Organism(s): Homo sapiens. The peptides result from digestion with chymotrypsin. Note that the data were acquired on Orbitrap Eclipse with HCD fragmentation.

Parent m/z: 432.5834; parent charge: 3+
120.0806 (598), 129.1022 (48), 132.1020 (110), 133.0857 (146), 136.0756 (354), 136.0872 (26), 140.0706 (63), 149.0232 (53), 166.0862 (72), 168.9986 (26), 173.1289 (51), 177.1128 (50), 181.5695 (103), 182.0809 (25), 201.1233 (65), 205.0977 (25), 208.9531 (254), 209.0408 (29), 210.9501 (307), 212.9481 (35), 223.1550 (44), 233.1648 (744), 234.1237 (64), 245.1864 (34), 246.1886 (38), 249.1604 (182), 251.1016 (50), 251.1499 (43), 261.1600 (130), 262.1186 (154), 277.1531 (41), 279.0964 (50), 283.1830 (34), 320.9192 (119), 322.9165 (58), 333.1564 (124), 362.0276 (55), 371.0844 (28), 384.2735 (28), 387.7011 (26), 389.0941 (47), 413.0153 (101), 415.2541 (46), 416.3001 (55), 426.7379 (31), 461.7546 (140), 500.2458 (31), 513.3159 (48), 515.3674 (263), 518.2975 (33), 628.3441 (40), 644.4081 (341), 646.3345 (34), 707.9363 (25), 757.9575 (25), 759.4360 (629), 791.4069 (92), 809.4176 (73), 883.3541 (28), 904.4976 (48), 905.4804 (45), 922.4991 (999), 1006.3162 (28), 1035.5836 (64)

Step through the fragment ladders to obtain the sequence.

Precursor neutral mass is 1294.728 Da (m/z 432.5834, charge state 3+).

y-ion ladder, read starting at the C-terminus, from H2O plus a proton (19.018):
y1 132.1020: +113.0842 = L/I
y3 416.3001: +284.1981 = perhaps K + R (order unknown)
y4 515.3674: +99.0673 = V
y5 644.4081: +129.0407 = E
y6 759.4360: +115.0279 = D
y7 922.4991: +163.0631 = Y
y8 1035.5836: +113.0845 = L/I
MH+ - last y ion: 260.15 = perhaps F + L/I (order unknown)

Partial sequence: {260.15}LYDEV{284.1981}L. Any L could be I.

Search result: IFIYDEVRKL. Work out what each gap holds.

Gap 260.15 -> IF (260.152)
Gap 284.1981 -> RK (284.196)
The peptide's calculated mass is 1294.729 Da.

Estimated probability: 0.99
Peak identities:
120.08,imm. F
132.10,y1
136.08,imm. Y
233.16,a2
249.16,int(IY-CO)
251.10,int(YD-CO)
261.16,b2
277.15,int(IY)
279.10,int(YD)
384.27,int(VRK)
416.30,y3
461.75,y7²⁺
500.25,int(DEVR)
513.32,int(EVRK)
515.37,y4
518.30,y8²⁺
644.41,y5
759.44,y6
904.50,y7-H2O
905.48,y7-NH3
922.50,y7
1035.58,y8